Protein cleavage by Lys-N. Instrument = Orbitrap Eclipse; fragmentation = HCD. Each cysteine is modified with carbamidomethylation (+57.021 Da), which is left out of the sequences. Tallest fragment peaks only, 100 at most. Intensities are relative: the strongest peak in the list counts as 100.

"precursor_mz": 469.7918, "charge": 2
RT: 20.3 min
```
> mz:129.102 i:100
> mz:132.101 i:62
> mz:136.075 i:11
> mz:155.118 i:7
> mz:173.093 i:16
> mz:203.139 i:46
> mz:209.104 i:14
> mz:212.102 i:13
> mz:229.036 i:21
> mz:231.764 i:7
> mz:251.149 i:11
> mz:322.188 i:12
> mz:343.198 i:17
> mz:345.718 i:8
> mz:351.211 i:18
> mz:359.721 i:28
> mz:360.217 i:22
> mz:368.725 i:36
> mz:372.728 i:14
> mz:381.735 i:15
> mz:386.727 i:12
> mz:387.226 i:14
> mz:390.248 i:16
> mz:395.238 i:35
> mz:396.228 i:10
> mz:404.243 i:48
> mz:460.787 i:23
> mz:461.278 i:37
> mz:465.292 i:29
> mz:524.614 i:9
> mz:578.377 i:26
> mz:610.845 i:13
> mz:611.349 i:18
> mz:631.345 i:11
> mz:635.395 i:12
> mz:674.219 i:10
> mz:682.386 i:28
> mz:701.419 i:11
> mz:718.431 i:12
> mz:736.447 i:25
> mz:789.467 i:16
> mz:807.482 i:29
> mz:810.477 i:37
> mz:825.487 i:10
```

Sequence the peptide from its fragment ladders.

The precursor's neutral mass is 937.569 Da, given m/z 469.7918 and charge 2+.

We read the y series from the C-terminus, starting from water plus a proton (19.018):
y1 132.101: +113.083 = L/I
y2 203.139: +71.038 = A
y? 611.349: +408.210 = a stretch of undetermined residues
y? 682.386: +71.037 = A
y? 810.477: +128.091 = K
From the last y ion up to MH+: 128.10 = K

Starting from a proton (1.007), the b series reads from the N-terminus:
b? 465.292: +464.285 = a stretch of undetermined residues
b? 578.377: +113.085 = L/I
b? 635.395: +57.018 = G
b? 736.447: +101.052 = T
b? 807.482: +71.035 = A
The whole peptide (MH+ - H2O) lies 113.08 above the last b ion, matching L/I

Joining the ladders at b 465.292 and y 611.349: 137.06 = H

Peptide match KKAHLGTAL; calc. mass 937.571 Da. Note that the steps do not separate L from I.

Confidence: very high
Assignments: 132.101: y(1) | 173.093: internal TA | 203.139: y(2) | 209.104: internal AH | 251.149: internal HL | 322.188: internal AHL | 343.198: y(4)-H2O | 359.721: b(7)-H2O++ | 360.217: b(7)-NH3++ | 368.725: b(7)++ | 395.238: b(8)-H2O++ | 404.243: b(8)++ | 460.787: parent-H2O++ | 461.278: parent-NH3++ | 465.292: b(4) | 578.377: b(5) | 611.349: y(6) | 635.395: b(6) | 682.386: y(7) | 718.431: b(7)-H2O | 736.447: b(7) | 789.467: b(8)-H2O | 807.482: b(8) | 810.477: y(8)